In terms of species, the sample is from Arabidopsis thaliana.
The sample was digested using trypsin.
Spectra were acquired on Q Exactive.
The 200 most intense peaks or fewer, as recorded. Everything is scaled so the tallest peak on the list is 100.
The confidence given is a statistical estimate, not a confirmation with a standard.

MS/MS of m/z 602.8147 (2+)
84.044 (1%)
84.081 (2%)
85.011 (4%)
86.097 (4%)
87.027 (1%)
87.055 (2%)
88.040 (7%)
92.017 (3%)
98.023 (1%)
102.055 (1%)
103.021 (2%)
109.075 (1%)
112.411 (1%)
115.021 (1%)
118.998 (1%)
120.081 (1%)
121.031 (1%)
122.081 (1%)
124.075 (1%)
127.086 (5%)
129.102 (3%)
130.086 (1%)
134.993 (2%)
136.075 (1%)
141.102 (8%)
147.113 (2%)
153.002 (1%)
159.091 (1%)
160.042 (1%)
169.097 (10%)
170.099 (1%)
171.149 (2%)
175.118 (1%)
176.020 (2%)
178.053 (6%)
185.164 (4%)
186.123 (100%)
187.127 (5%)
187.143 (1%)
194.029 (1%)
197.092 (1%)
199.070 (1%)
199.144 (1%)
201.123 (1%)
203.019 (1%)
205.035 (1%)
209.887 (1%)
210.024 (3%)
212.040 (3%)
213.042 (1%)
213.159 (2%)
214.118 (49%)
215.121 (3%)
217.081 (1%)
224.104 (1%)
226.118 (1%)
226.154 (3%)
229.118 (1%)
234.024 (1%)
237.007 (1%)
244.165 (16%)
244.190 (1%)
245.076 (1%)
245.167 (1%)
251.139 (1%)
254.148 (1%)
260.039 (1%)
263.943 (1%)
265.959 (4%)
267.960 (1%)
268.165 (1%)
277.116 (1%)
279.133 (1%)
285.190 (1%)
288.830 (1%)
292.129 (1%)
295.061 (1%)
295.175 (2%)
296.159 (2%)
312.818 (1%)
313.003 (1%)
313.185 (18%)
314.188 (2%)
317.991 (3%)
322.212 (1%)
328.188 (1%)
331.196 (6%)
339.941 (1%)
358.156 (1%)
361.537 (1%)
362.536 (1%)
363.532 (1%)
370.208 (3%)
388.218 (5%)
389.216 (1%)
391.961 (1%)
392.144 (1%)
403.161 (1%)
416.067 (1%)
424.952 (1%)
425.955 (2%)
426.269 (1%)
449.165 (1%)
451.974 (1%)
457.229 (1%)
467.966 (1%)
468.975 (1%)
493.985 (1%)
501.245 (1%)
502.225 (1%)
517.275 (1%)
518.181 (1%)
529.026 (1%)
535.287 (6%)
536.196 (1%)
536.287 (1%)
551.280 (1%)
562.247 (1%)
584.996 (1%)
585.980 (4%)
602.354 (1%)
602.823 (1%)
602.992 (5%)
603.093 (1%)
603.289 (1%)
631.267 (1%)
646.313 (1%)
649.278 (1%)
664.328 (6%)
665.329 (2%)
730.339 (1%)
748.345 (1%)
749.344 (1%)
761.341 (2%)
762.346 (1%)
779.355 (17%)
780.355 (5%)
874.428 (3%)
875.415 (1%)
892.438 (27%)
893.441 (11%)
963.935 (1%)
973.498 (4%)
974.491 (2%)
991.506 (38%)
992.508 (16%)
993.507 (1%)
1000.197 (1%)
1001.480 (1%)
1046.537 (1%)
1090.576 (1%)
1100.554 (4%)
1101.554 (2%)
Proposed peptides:
1. NVVLDEFGSPK, 0.99
Elemental formula: C54H85N13O18
Monoisotopic mass: 1203.6136 Da
Matched intensity: 76%
Measured neutral mass: 1203.615 Da
Assigned peaks: immonium E-H2O (84.044) | immonium K-NH3 (84.081) | immonium L/I (86.097) | a1 (87.055) | immonium D (88.040) | immonium E (102.055) | immonium F (120.081) | y1-H2O (129.102) | y1-NH3 (130.086) | y1 (147.113) | VV-CO internal (171.149) | VL-CO internal (185.164) | a2 (186.123) | a2 isotope (187.127) | b2-NH3 (197.092) | VV internal (199.144) | LD-CO internal (201.123) | VL internal (213.159) | b2 (214.118) | b2 isotope (215.121) | DE-CO internal (217.081) | y2-H2O (226.154) | LD internal (229.118) | y2 (244.165) | DE internal (245.076) | y2 isotope (245.167) | EF internal (277.116) | a3 (285.190) | FGS internal (292.129) | b3-H2O (295.175) | b3-NH3 (296.159) | b3 (313.185) | b3 isotope (314.188) | VLD internal (328.188) | y3 (331.196) | y4-H2O (370.208) | y4 (388.218) | DEF internal (392.144) | b4 (426.269) | DEFG internal (449.165) | VLDE internal (457.229) | y5-H2O (517.275) | y5 (535.287) | y5 isotope (536.287) | y6-H2O (646.313) | y6 (664.328) | y6 isotope (665.329) | y7-H2O (761.341) | y7-H2O isotope (762.346) | y7 (779.355) | y7 isotope (780.355) | b8 (874.428) | y8-NH3 (875.415) | y8 (892.438) | y8 isotope (893.441) | y9-H2O (973.498) | y9 (991.506) | y9 isotope (992.508) | y9 2nd isotope (993.507) | y10 (1090.576)